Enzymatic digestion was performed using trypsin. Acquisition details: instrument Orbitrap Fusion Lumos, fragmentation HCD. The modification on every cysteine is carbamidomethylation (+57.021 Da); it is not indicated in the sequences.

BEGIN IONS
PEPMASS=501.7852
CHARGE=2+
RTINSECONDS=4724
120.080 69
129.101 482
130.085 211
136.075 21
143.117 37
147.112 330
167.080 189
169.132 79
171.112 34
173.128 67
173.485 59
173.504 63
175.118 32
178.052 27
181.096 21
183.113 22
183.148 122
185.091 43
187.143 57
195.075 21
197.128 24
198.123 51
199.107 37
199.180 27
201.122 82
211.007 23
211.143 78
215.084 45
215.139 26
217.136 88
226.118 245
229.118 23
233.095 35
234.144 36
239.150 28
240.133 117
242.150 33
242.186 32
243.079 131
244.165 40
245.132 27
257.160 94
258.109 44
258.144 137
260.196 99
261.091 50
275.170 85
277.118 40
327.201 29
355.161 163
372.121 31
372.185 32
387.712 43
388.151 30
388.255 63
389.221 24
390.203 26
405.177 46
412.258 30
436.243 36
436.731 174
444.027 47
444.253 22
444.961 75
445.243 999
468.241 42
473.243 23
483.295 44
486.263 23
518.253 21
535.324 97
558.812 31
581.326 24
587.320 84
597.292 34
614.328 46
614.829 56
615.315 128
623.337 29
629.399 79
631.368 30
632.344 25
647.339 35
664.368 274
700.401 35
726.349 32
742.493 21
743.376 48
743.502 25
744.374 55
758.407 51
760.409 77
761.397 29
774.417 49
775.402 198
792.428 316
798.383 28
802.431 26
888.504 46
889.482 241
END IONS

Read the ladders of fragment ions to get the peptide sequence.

The precursor is at m/z 501.7852, its charge is 2+, and its neutral mass is 1001.556 Da.

The y series is read from the C-terminus and starts from water plus a proton (19.018):
y1 147.112: +128.094 = K
y2 275.170: +128.058 = Q
y3 388.255: +113.085 = L/I
y4 535.324: +147.069 = F
y5 664.368: +129.044 = E
y6 792.428: +128.060 = Q
y7 889.482: +97.054 = P
Step from the final y ion to the whole peptide (MH+): 113.08 = L/I

b ladder from the N-terminus, baseline proton = 1.007:
b2 211.143: +210.136 = possibly L/I + P
b4 468.241: +257.098 = possibly A + W, or C(+57.02) + P, or E + Q
b5 615.315: +147.074 = F
Last b -> MH+ - H2O (whole peptide): 369.24 = an unassigned stretch

Assigned peptide LPQEFLQK, theoretical mass 1001.555 Da. The steps do not tell L from I, so the letters chosen there are not shown by the ladders.

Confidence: very strong, 99%
Peak labels: {"imm(F)": 120.080, "y1-H2O": 129.101, "y1-NH3": 130.085, "y1": 147.112, "a2": 183.148, "int PQ-CO": 198.123, "b2": 211.143, "int PQ": 226.118, "int LQ": 242.150, "y2-H2O": 257.160, "int QE": 258.109, "y2-NH3": 258.144, "y2": 275.170, "int EF": 277.118, "int PQE": 355.161, "y6-H2O++": 387.712, "y3": 388.255, "int FLQ": 389.221, "int EFL": 390.203, "int QEF": 405.177, "y7-H2O++": 436.243, "y7-NH3++": 436.731, "y7++": 445.243, "b4": 468.241, "y4": 535.324, "a5": 587.320, "b5-H2O": 597.292, "b5": 615.315, "y5-NH3": 647.339, "y5": 664.368, "int PQEFLQ": 743.376, "y6-H2O": 774.417, "y6-NH3": 775.402, "y6": 792.428, "y7": 889.482}